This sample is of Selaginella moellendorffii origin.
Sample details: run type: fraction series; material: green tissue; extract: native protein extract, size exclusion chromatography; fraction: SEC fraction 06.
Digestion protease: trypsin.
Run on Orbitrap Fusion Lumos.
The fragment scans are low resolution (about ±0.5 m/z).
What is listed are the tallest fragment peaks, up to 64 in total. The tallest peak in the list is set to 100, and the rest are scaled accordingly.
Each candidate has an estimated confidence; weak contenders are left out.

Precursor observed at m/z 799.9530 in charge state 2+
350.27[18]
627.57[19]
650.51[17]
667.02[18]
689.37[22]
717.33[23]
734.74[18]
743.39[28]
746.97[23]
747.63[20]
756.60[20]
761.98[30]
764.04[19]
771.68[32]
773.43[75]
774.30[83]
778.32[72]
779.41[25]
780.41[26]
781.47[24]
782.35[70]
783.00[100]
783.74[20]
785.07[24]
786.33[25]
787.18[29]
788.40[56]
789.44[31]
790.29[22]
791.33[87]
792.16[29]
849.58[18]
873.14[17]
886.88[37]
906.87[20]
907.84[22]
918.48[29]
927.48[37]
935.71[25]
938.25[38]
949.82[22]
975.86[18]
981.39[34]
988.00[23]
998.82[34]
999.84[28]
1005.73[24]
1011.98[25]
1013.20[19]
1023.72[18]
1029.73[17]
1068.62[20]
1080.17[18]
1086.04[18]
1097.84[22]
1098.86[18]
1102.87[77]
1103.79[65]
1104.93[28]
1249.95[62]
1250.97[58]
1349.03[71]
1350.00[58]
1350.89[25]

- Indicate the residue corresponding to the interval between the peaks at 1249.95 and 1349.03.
  The match is valine (V): gap 99.08, residue mass 99.07.

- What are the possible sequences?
  HLVFPLLEFLQDK, probability 98%

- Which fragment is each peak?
  791.33 = p-H2O++ | 1102.87 = y9+ | 1349.03 = y11+ | 1103.79 = y9+ isotope | 1249.95 = y10+ | 1250.97 = y10+ isotope | 1350.00 = y11+ isotope | 1005.73 = y8+ | 949.82 = b8+ | 350.27 = b3+ | 650.51 = y5+

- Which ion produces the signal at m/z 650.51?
  The ion y5+ gives the peak at m/z 650.51; it corresponds to the last 5 residues (FLQDK), charge 1+.

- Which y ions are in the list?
  y5, y8, y9, y10 and y11.